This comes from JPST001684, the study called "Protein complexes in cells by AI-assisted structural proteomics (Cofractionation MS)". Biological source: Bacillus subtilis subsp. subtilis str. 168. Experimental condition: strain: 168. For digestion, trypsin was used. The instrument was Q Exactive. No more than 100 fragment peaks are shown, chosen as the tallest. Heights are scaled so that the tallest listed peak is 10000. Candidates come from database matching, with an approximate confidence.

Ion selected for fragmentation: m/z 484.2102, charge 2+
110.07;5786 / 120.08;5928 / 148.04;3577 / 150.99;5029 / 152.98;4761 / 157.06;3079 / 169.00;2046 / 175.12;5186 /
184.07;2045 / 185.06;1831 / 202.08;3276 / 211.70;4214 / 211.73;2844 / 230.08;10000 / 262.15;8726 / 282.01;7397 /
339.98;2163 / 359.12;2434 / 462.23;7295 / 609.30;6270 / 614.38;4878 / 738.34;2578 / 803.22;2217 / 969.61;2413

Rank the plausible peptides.
NDEFAESR (secure, 99%)

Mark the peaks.
immonium F	120.08
y_1+	175.12
a_2+	202.08
b_2+	230.08
y_2+	262.15
b_3+	359.12
y_4+	462.23
y_5+	609.30
y_6+	738.34

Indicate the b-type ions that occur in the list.
b2 and b3.

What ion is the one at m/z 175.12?
The peak at m/z 175.12 comes from y_1+, that is, the last residue (R), charge 1+.

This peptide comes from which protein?
DNA polymerase III subunit delta' (holB, P37540), residues 207 to 214.

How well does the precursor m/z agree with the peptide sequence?
The deviation from the calculated m/z of 484.2094 is +1.6 ppm.